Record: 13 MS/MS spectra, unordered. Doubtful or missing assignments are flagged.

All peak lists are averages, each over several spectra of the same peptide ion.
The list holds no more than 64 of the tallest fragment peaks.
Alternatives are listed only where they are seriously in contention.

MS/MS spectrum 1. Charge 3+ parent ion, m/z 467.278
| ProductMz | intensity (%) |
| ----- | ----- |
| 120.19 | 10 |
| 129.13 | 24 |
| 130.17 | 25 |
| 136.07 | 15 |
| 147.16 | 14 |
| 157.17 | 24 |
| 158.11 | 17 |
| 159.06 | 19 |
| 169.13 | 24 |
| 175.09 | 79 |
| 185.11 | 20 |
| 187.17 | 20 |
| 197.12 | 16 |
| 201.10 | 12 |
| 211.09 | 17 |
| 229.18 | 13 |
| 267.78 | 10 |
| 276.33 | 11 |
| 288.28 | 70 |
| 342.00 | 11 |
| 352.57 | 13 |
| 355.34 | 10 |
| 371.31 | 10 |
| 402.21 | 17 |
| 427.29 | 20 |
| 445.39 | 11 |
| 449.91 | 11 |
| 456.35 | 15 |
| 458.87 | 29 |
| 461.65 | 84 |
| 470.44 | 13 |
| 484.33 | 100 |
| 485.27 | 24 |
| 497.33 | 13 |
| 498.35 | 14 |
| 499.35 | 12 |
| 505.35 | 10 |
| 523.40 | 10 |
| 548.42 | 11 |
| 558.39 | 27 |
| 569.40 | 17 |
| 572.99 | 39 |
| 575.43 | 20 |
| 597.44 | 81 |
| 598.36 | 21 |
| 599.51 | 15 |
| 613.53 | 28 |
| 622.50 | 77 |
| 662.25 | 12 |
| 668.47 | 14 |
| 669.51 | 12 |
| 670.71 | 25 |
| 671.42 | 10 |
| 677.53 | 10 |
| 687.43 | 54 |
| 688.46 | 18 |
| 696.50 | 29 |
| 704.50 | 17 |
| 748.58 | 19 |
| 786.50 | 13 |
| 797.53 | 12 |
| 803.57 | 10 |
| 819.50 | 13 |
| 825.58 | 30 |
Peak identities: y1 at 175.09; y4 at 575.43; y4^2 at 288.28; y5 at 704.50; y6 at 803.57; y6^2 at 402.21; y7^2 at 458.87; y8^2 at 523.40; y9^2 at 572.99; y10^2 at 622.50; b3 at 355.34; b4 at 484.33; b5 at 597.44; b6 at 696.50; b7 at 825.58; y1-H2O at 157.17; y3-NH3 at 427.29; y4-NH3 at 558.39; y5-NH3 at 687.43; a4 at 456.35; b10^2 or y10-H2O^2 at 613.53; precursor-H2O^3 at 461.65; b4 M+1 at 485.27; b5 M+1 at 598.36; y5-NH3 M+1 at 688.46
Candidate: RVVEIVEMLRR
Confidence: almost certain, 99%
Modified residues: none | Molecular formula: C60H110N20O16S | Order not shown by the fragments: M8-R10

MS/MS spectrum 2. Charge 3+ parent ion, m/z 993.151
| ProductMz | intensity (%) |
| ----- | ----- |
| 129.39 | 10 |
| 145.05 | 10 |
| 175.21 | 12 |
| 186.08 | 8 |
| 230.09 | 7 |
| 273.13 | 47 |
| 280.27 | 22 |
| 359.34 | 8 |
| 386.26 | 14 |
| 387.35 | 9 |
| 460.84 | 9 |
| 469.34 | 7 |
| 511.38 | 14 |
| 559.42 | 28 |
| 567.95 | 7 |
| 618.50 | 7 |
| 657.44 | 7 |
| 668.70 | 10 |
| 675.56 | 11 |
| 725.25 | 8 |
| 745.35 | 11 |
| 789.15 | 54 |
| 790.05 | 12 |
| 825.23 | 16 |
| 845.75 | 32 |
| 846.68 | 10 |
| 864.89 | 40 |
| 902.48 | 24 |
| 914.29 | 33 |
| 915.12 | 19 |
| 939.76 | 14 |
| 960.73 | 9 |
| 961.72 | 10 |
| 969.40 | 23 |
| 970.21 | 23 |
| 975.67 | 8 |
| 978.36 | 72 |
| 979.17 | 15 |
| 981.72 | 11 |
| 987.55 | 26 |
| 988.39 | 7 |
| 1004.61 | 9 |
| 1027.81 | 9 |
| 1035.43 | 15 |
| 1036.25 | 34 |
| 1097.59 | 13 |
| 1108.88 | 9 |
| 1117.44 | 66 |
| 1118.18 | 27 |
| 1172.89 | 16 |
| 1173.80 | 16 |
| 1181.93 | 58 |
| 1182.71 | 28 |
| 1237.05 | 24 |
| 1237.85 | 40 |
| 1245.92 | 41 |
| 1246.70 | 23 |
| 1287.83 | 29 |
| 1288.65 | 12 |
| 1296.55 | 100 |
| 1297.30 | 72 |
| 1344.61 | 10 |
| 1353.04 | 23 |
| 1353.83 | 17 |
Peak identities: y1 at 175.21; y4 at 559.42; y4^2 at 280.27; y7^2 at 460.84; y8^2 at 511.38; y9^2 at 567.95; y10^2 at 618.50; y15^2 at 845.75; y17^2 at 978.36; y18^2 at 1036.25; y19^2 at 1117.44; y20^2 at 1181.93; y21^2 at 1245.92; y22^2 at 1296.55; y22^3 at 864.89; b2 at 145.05; b3 at 273.13; b4 at 386.26; y5-NH3 at 657.44; y19-H2O^2 at 1108.88; b5-H2O at 469.34; y16^2 or b17-NH3^2 at 914.29; y8-NH3 or b9-H2O at 1004.61; b11 or y22-H2O^2 at 1287.83; precursor-H2O^3 at 987.55
Candidate: SGQITQEYDQHLGAVN(+0.98)TITFVDNNRR
Confidence: about even, 55%
Lower-ranked matches: SGQITQ(+0.98)EYDQHLGAVNTITFVDNNRR - less likely, 25%; SGQITQEYDQ(+0.98)HLGAVNTITFVDNNRR - less likely, 20%

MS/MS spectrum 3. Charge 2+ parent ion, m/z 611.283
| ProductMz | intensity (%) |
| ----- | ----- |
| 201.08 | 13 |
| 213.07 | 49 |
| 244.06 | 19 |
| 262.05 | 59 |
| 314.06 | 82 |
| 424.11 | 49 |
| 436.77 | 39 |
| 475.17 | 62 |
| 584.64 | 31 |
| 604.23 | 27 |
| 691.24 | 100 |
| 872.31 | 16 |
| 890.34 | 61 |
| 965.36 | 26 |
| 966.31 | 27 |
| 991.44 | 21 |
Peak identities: y2 at 262.05; y5 at 475.17; y6 at 604.23; y7 at 691.24; y9 at 890.34; y10 at 991.44; y2-H2O at 244.06; y9-H2O^2 at 436.77; b2-H2O at 213.07; b3-H2O at 314.06; b9-NH3 or y9-H2O at 872.31
Candidate: (+42.01)-STTQASEAAADK
Confidence: almost certain, 99%
Modified residues: acetylation on the N-terminus | Molecular formula: C48H80N14O23 | Order not shown by the fragments: S1-T2, Q4-A5, D11-K12

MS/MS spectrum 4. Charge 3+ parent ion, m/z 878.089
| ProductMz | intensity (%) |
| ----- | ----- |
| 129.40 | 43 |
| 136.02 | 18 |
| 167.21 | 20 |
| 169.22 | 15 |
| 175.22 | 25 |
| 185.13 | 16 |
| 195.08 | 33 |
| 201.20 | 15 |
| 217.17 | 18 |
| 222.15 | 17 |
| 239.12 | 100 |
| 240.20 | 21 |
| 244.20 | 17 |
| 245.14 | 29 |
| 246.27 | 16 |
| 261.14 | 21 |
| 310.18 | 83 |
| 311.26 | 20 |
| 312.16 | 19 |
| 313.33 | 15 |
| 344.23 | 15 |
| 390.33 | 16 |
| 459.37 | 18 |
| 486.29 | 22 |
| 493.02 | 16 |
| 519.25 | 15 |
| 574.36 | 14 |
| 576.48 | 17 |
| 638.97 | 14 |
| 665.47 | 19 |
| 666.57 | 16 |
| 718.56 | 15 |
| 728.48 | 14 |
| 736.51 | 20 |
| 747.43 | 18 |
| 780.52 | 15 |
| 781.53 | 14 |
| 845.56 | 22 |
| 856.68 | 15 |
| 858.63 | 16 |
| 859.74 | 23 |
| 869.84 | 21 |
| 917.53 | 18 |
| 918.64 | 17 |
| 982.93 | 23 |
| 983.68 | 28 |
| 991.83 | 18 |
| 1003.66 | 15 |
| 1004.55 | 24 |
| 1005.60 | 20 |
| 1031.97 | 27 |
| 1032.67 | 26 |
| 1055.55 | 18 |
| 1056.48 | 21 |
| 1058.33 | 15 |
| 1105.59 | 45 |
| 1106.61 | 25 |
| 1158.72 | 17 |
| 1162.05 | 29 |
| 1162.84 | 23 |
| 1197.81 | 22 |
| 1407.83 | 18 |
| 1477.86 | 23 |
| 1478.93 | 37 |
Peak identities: y13 at 1407.83; y14 at 1478.93; y22^2 at 1162.05; y23^2 at 1197.81; b2 at 239.12; b3 at 310.18; b9^2 at 493.02; b10 at 1055.55; y1-H2O at 129.40; y2-H2O at 244.20; y2-NH3 at 245.14; b18-H2O^2 at 917.53; immonium Y at 136.02
Candidate: THAPVDFDTAVASTITSHDAGYIN(+0.98)K
Confidence: almost certain, 99%
Modified residues: deamidation on N24 | Molecular formula: C115H174N30O41 | Order not shown by the fragments: T1-H2, P4-T9, S13-K25

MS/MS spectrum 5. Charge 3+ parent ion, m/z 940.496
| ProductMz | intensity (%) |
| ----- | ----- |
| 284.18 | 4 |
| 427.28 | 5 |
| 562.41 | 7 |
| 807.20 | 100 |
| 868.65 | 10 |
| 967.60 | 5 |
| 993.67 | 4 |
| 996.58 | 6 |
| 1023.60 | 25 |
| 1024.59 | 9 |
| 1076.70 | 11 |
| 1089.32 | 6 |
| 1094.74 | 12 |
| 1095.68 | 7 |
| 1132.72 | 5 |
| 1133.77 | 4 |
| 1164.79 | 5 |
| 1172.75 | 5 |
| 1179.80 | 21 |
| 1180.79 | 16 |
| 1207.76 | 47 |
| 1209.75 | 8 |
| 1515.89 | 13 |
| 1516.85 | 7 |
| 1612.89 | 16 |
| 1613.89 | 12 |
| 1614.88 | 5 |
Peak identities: y10 at 1023.60; y14 at 1515.89; y15 at 1612.89; y15^2 at 807.20; b4 at 427.28; b9 at 993.67; b10 at 1094.74; b11 at 1207.76; b10-H2O at 1076.70; a8 at 868.65; a11 at 1179.80; y10 M+1 at 1024.59; b10 M+1 at 1095.68; y14 M+1 at 1516.85; y15 M+1 at 1613.89
Candidate: VIVDRDVVPTLPPTFFGYADAGTNVR
Confidence: about even, 60%
Lower-ranked matches: something else - about even, 40%

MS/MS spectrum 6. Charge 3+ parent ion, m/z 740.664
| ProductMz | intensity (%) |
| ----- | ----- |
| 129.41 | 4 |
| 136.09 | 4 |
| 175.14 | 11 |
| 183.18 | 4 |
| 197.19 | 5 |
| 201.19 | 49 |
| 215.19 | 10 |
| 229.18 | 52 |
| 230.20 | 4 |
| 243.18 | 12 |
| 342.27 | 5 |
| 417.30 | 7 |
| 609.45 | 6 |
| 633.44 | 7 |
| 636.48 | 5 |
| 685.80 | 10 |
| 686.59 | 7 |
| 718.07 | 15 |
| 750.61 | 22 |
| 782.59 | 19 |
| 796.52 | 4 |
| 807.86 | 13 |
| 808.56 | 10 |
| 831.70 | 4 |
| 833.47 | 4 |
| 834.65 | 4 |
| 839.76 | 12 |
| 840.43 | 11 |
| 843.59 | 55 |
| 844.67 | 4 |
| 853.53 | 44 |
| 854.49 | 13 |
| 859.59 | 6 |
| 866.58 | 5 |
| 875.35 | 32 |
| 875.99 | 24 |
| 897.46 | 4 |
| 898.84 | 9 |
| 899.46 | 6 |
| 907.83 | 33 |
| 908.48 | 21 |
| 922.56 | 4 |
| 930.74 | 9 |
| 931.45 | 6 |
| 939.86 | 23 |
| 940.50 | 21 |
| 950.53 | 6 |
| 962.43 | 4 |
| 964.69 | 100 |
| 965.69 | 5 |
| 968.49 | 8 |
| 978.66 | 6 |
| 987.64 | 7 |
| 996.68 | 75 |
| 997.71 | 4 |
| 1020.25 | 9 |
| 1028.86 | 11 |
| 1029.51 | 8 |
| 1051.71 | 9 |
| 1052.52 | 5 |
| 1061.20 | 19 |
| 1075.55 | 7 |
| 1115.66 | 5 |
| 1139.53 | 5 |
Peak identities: y1 at 175.14; y3 at 417.30; y5 at 633.44; y6 at 796.52; y7 at 853.53; y8 at 968.49; y9 at 1115.66; y10^2 at 636.48; y11^2 at 718.07; y12^2 at 782.59; y13^2 at 839.76; y14^2 at 875.35; y15^2 at 939.86; y16^2 at 996.68; y17^2 at 1061.20; b2 at 229.18; b3 at 342.27; a2 at 201.19; immonium Y at 136.09; y7 M+1 at 854.49
Candidate: VELEADEYRM(+15.99)N(+0.98)GYSEIER
Confidence: almost certain, 99%
Modified residues: oxidation on M10 and deamidation on N11 | Molecular formula: C93H142N24O37S | Order not shown by the fragments: S14-E15, I16-E17

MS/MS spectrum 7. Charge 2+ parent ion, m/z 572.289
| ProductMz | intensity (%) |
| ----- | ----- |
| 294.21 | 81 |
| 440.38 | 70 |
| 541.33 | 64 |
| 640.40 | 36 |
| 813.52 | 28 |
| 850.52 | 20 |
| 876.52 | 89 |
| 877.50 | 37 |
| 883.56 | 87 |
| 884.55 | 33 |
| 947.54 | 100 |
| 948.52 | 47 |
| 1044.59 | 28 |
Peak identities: y2 at 294.21; y7 at 876.52; y8 at 947.54; y9 at 1044.59; b6 at 640.40; b8 at 850.52; y7 M+1 at 877.50; y8 M+1 at 948.52
Candidate: VPANEEPIM(+15.99)K
Confidence: almost certain, 99%
Modified residues: oxidation on M9 | Molecular formula: C49H82N12O17S | Order not shown by the fragments: N4-E6, P7-I8, M9-K10

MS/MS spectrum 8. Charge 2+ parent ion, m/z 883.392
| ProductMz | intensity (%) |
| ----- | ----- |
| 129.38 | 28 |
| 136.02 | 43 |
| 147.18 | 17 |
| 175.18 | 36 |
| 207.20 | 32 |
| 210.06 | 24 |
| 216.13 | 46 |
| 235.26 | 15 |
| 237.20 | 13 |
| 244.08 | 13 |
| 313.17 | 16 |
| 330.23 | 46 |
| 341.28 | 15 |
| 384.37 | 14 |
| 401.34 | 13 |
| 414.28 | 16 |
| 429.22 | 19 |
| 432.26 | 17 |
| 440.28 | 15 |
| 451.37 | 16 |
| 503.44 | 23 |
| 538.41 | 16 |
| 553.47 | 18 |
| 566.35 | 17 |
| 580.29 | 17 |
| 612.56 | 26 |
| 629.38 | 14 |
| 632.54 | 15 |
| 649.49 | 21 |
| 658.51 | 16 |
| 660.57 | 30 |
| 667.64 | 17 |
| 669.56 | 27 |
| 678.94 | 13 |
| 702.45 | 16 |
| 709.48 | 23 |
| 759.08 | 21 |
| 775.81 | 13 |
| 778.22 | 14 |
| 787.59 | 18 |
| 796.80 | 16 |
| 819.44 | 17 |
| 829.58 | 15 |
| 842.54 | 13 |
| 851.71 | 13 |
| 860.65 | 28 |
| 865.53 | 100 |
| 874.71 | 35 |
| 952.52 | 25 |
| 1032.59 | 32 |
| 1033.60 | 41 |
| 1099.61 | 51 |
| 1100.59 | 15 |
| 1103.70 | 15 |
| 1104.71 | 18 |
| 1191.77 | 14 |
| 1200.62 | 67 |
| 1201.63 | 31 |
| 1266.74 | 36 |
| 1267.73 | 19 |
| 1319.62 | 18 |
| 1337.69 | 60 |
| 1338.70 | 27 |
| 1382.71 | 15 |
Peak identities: y1 at 175.18; y3 at 451.37; y4 at 580.29; y5 at 709.48; y7 at 952.52; y8 at 1099.61; y9 at 1200.62; y10 at 1337.69; y10^2 at 669.56; b2 at 216.13; b3 at 330.23; b4 at 429.22; b5 at 566.35; b11^2 at 658.51; y10-H2O at 1319.62; y10-H2O^2 at 660.57; b3-NH3 at 313.17; b6-H2O at 649.49; a4 at 401.34; a5 at 538.41; precursor-H2O^2 at 874.71; y8 M+1 at 1100.59; y9 M+1 at 1201.63; y10 M+1 at 1338.70
Candidate: SQNVHTFNEEEFER
Confidence: almost certain, 99%
Modified residues: none | Molecular formula: C75H108N22O28 | Order not shown by the fragments: S1-Q2, N8-E9, F12-E13

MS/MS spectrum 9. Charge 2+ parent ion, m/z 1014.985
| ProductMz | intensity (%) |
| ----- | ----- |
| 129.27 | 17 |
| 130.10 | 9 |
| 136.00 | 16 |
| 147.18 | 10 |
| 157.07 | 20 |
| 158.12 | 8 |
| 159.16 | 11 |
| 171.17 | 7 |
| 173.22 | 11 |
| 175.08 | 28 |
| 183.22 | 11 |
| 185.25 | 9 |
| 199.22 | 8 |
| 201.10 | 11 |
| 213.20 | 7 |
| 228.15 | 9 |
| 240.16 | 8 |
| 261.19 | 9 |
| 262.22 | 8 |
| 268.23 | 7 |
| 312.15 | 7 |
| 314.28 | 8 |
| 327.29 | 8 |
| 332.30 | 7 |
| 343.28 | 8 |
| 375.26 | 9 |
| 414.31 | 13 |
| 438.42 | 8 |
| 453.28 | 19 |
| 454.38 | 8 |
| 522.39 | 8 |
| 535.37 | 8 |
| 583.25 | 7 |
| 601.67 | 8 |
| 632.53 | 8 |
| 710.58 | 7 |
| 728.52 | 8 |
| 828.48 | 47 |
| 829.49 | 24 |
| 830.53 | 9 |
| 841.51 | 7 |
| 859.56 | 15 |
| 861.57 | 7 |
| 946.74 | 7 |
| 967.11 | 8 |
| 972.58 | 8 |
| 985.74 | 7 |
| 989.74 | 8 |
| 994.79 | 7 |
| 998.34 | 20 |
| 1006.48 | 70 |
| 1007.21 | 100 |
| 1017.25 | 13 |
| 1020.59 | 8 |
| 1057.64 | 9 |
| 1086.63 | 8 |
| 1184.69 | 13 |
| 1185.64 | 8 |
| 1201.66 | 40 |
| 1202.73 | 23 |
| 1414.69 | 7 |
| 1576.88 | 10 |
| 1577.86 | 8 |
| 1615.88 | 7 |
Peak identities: y1 at 175.08; y3 at 453.28; y6 at 828.48; y8 at 1057.64; y11 at 1414.69; y13 at 1615.88; b3 at 414.31; b6 at 728.52; b7 at 859.56; b8 at 972.58; b9 at 1086.63; b10 at 1201.66; b10^2 at 601.67; b13 at 1576.88; b2-NH3 at 268.23; b6-H2O at 710.58; b7-H2O at 841.51; b10-NH3 at 1184.69; a1 at 129.27; precursor-H2O^2 at 1006.48; y6 M+1 at 829.49; b10-NH3 M+1 at 1185.64; b10 M+1 at 1202.73; b13 M+1 at 1577.86
Candidate: RQESNLMLNDFVEMFR
Confidence: almost certain, 99%
Modified residues: none | Molecular formula: C87H137N25O27S2 | Order not shown by the fragments: R1-E3, S4-N5, F11-E13, M14-F15

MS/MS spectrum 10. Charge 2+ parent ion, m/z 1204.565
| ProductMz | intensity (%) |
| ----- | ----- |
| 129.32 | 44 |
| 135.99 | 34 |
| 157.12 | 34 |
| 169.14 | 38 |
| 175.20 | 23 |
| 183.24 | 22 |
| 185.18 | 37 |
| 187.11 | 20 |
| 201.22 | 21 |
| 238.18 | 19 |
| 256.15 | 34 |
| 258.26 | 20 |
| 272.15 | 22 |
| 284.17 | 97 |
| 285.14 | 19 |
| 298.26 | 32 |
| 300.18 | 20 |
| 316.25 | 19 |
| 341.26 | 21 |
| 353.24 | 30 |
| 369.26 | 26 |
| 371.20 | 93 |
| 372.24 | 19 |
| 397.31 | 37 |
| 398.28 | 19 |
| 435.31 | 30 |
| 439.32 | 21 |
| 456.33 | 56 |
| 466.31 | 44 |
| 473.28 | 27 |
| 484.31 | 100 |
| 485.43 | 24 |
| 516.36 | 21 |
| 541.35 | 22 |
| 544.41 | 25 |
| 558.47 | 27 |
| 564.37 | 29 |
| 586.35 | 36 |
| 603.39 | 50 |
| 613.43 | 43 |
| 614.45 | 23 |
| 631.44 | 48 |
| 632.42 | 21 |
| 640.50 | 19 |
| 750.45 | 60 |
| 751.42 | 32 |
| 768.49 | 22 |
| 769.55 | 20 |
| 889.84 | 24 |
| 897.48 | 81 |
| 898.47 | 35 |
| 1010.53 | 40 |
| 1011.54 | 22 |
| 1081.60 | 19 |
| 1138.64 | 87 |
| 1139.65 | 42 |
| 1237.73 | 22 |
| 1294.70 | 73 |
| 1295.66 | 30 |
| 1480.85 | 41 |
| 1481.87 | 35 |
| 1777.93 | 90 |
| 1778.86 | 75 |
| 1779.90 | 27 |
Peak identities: y3 at 435.31; y4 at 564.37; y6 at 750.45; y7 at 897.48; y8 at 1010.53; y9 at 1081.60; y10 at 1138.64; y11 at 1237.73; y12 at 1294.70; y13 at 1480.85; y16 at 1777.93; y16^2 at 889.84; b2 at 185.18; b3 at 256.15; b4 at 371.20; b5 at 484.31; b6 at 631.44; y2-NH3 at 258.26; b3-H2O at 238.18; b4-H2O at 353.24; b5-H2O at 466.31; b6-H2O at 613.43; a2 at 157.12; a5 at 456.33; a6 at 603.39; b4 M+1 at 372.24; b5 M+1 at 485.43; b6-H2O M+1 at 614.45; b6 M+1 at 632.42; y6 M+1 at 751.42; y7 M+1 at 898.47; y8 M+1 at 1011.54; y10 M+1 at 1139.65; y12 M+1 at 1295.66; y13 M+1 at 1481.87; y16 M+1 at 1778.86
Candidate: SPADLFPAEWGVGAIFGEEC(+57.02)QK
Confidence: almost certain, 99%
Modified residues: carbamidomethylation on C20 | Molecular formula: C109H158N26O34S | Order not shown by the fragments: S1-P2, P7-E9, G17-E18, C20-K22

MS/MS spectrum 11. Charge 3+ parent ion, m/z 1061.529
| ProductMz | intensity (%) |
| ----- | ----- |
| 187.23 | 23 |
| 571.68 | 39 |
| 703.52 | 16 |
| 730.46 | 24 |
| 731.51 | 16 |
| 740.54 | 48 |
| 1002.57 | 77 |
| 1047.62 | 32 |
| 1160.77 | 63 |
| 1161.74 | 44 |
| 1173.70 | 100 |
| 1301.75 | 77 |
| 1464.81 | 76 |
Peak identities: y6 at 740.54; y8 at 1002.57; y11 at 1301.75; y12 at 1464.81
Candidate: RTLSSTAQ(+0.98)TTIEIDSLYEGIDFYSTITR
Confidence: about even, 60%
Lower-ranked matches: something else - about even, 40%

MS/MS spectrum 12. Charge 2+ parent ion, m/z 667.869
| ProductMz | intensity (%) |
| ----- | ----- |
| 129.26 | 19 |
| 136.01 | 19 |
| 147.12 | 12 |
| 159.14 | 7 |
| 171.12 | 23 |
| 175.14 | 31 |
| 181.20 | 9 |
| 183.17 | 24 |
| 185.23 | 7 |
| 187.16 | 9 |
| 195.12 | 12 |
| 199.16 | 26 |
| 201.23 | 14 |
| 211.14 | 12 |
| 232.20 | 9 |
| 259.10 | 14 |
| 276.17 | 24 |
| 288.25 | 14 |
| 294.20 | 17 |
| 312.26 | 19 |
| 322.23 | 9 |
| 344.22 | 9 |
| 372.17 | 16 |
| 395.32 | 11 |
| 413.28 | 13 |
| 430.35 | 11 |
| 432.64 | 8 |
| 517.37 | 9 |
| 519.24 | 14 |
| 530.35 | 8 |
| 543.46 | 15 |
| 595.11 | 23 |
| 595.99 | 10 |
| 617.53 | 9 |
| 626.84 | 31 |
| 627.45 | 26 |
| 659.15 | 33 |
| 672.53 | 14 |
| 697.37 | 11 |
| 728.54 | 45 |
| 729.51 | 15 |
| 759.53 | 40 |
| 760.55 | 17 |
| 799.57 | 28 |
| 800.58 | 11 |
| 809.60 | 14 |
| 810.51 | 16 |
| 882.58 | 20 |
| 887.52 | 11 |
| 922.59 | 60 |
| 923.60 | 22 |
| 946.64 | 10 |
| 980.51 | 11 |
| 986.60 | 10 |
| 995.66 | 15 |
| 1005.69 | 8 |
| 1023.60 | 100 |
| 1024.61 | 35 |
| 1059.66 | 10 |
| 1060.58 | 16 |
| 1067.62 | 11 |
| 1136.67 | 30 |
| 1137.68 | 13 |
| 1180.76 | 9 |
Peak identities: y1 at 175.14; y2 at 288.25; y4 at 430.35; y5 at 543.46; y6 at 672.53; y7 at 759.53; y8 at 922.59; y9 at 1023.60; y10 at 1136.67; y11^2 at 617.53; b2 at 199.16; b3 at 312.26; b4 at 413.28; y9-H2O at 1005.69; b2-H2O at 181.20; b3-H2O at 294.20; b4-H2O at 395.32; b8-H2O at 887.52; a2 at 171.12; precursor-H2O^2 at 659.15; immonium Y at 136.01; y7 M+1 at 760.55; y8 M+1 at 923.60; y9 M+1 at 1024.61; y10 M+1 at 1137.68
Candidate: TPITYSELAAIR
Confidence: almost certain, 99%
Modified residues: none | Molecular formula: C60H99N15O19 | Order not shown by the fragments: none

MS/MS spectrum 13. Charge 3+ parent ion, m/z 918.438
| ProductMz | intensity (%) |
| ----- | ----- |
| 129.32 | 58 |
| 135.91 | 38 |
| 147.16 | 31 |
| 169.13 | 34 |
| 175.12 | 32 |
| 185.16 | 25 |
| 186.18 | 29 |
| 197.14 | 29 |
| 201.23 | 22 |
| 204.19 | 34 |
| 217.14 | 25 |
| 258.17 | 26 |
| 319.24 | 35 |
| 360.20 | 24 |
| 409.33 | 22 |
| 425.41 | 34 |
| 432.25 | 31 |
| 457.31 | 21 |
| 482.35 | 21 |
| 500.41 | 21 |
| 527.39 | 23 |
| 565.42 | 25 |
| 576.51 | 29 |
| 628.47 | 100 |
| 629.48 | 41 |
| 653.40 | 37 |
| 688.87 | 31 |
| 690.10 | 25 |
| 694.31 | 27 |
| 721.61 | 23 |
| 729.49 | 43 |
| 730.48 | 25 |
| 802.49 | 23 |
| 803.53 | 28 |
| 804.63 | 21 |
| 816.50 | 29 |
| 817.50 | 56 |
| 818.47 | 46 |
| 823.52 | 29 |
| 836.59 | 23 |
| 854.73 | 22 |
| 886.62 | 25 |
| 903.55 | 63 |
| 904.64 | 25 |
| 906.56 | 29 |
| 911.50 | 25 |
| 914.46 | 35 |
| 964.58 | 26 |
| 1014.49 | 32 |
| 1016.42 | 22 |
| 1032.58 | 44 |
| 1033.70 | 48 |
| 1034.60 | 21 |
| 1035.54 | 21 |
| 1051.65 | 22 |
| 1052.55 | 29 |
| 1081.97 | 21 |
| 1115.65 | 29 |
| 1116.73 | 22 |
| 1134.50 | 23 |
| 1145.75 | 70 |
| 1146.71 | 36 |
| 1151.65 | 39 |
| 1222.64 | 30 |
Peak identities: y1 at 147.16; y2 at 204.19; y3 at 319.24; y4 at 432.25; y6 at 628.47; y7 at 729.49; y8 at 816.50; y9 at 903.55; y10 at 1032.58; y11 at 1145.75; b2 at 217.14; b7 at 694.31; b8 at 823.52; b11 at 1052.55; b12 at 1151.65; b12^2 at 576.51; b13 at 1222.64; y2-H2O at 186.18; b14-H2O^2 at 653.40; b15-H2O^2 at 688.87; y19-H2O^2 or b9-H2O at 906.56; y6 M+1 at 629.48; y7 M+1 at 730.48; y9 M+1 at 904.64; y11 M+1 at 1146.71
Candidate: TDSEGGFETGAVATAN(+0.98)VLESSTPVIDGK
Confidence: almost certain, 99%
Modified residues: deamidation on N16 | Molecular formula: C116H185N29O48 | Order not shown by the fragments: T1-D2, S3-F7, T9-A11, T14-V17, P23-V24

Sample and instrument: Organism of origin: Zea mays. For these spectra the fragmentation method was HCD. The fragment scans are low resolution (about ±0.5 m/z).